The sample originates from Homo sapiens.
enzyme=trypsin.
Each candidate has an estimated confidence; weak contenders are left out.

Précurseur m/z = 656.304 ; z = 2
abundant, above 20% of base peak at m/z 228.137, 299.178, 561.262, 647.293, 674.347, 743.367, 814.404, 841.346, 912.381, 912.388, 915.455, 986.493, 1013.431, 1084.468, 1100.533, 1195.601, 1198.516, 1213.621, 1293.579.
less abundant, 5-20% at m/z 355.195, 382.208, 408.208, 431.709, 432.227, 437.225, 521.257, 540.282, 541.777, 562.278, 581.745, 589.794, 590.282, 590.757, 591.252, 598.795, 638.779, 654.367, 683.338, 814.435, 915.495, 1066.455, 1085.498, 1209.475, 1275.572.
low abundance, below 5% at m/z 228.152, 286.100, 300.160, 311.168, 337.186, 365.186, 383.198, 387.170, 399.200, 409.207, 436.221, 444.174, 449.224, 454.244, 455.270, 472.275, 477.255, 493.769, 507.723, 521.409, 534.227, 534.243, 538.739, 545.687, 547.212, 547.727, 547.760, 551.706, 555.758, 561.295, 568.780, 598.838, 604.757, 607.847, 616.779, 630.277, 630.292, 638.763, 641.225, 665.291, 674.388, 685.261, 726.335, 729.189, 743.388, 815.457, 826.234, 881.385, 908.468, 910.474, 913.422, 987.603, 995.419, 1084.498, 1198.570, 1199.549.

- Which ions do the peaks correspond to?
  - y3 +QER, 432.227
- y4 +E, 561.262
- y5 +L, 674.347
- y6 +S[Phospho], 841.346
- y7 +A, 912.381
- y8 +T, 1013.431
- y9 +A, 1084.468
- y10 +N, 1198.516
- b2 +LN, 228.137
- y6-H3PO4, 743.367
- y7-H3PO4, 814.404
- y8-H3PO4, 915.455
- y8-H2O, 995.419
- y9-H3PO4, 986.493
- y9-H2O, 1066.455
- y9-NH3++, 534.227
- y10-H3PO4, 1100.533
- y10-H2O++, 590.757
- y10-NH3++, 591.252
- b4-H2O, 382.208
- b4-NH3, 383.198
- b6-H3PO4, 540.282
- b9-H3PO4, 910.474
- precursor-H2O++, 647.293

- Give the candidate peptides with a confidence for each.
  {"LNATAS[Phospho]LEQER": "99%"}